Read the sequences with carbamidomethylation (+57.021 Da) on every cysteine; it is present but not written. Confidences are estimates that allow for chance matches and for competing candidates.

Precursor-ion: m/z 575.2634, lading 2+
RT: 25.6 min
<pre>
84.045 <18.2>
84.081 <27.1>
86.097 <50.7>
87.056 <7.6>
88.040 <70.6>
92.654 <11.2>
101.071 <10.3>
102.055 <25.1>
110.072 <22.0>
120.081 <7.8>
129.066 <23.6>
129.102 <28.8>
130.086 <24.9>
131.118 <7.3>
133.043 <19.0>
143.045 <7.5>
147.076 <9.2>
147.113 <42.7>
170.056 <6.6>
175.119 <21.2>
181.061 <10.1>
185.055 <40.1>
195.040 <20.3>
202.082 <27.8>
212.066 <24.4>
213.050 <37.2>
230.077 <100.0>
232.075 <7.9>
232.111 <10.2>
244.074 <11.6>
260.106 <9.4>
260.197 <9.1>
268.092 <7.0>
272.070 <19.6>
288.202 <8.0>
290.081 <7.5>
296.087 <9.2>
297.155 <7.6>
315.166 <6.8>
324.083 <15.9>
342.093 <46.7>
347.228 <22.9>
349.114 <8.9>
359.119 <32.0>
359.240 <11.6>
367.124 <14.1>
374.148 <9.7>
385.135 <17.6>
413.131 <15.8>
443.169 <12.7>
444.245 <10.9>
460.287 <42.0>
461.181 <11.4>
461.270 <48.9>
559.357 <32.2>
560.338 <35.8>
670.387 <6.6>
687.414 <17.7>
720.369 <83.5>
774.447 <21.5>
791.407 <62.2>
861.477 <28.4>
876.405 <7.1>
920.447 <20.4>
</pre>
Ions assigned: [(84.05, "imm E-18"), (84.08, "imm K-17"), (86.10, "imm L/I"), (87.06, "imm N"), (88.04, "a(1)"), (102.06, "imm E"), (129.10, "y(1)-18"), (130.09, "y(1)-17"), (133.04, "imm C(cam)"), (147.11, "y(1)"), (202.08, "a(2)"), (212.07, "b(2)-18"), (213.05, "b(2)-17"), (230.08, "b(2)"), (232.08, "int AC"), (232.11, "int CV-28"), (260.11, "int CV"), (260.20, "y(2)"), (297.16, "int NSI-18"), (315.17, "int NSI"), (342.09, "b(3)-17"), (347.23, "y(3)"), (359.12, "b(3)"), (374.15, "int CVN"), (413.13, "b(4)-17"), (444.25, "y(4)-17"), (461.18, "int CVNS"), (461.27, "y(4)"), (560.34, "y(5)"), (720.37, "y(6)"), (791.41, "y(7)"), (920.45, "y(8)")]
Peptide: DNEACVNSIK
P(correct): 99%
Elemental formula: C45H76N14O19S | Calculated monoisotopic mass: 1148.5132 Da | Mass error: -0.8 ppm | Intensity explained: 66% | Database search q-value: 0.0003 | From protein: Desmoplakin b (LOC115591463, A0A671W225) | Position in protein: 1045-1054 | Organism: Sparus aurata | Precursor neutral mass: 1148.512 Da | Order not shown by the fragments: D1-N2

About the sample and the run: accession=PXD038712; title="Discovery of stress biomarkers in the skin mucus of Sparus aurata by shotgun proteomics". The sample was obtained from Sparus aurata. Sample details: material: skin mucus; treatment: hypoxia. Protein cleavage by trypsin. MS used: Q Exactive.